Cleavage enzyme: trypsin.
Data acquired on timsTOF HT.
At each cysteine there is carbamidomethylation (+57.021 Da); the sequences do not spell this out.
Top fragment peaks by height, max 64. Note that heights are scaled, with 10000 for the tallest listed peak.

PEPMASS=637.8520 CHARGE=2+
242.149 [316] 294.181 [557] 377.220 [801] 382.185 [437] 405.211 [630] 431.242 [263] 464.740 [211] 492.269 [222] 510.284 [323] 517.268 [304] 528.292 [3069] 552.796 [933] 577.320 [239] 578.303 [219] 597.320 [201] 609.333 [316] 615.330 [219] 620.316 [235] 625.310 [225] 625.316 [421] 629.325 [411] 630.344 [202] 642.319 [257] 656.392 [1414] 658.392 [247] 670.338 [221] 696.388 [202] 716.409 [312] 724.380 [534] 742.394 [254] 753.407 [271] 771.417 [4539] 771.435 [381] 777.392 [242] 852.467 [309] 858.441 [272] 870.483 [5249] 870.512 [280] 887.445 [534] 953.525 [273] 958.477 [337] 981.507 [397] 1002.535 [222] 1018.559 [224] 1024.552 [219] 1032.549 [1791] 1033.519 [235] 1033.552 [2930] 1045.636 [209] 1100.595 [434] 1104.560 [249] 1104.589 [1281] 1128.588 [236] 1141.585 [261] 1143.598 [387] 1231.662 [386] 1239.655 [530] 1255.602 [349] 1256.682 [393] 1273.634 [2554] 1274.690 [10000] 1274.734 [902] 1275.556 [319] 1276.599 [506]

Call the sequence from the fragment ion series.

Precursor m/z 637.8520, charge 2+, neutral mass 1273.689 Da.

Stepping through the y ions from the C-terminus, beginning from water plus a proton (19.018):
y2 294.181: +275.163 = possibly F + K
y3 431.242: +137.061 = H
y4 528.292: +97.050 = P
y5 656.392: +128.100 = K
y6 771.417: +115.025 = D
y7 870.483: +99.066 = V
y8 1033.552: +163.069 = Y
y9 1104.589: +71.037 = A
MH+ - last y ion: 170.11 = possibly A + V, or G + L/I

b series, read from the N-terminus, beginning at a proton (1.007):
b(n) 242.149: +241.142 = possibly L/I + Q
b(n) 405.211: +163.062 = Y
b(n) 981.507: +576.296 = a stretch that the mass alone does not identify
b(n) 1128.588: +147.081 = F
Mass difference, last b ion to MH+ minus H2O: 128.10 = K

Sequence with mass gaps: [gap 170.11]AYVDKPHFK.

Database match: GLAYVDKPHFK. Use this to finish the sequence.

170.11 Da is GL, whose residues add up to 170.106.
Its calculated mass is 1273.682 Da, and the precursor gives 1273.689.

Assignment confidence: 99%
Assignments: y2 294.18; y3 431.24; y4 528.29; y5 656.39; y6 771.42; y7 870.48; y8 1033.55; y8++ 517.27; y9 1104.59; y9++ 552.80; y10++ 609.33; b3 242.15; b4 405.21; b9 981.51; b10 1128.59; y4-H2O 510.28; y6-H2O 753.41; y7-H2O 852.47; a4 377.22; a9 953.53; a10 1100.60; precursor-NH3++ 629.33; precursor 1274.69; internal PHF 382.19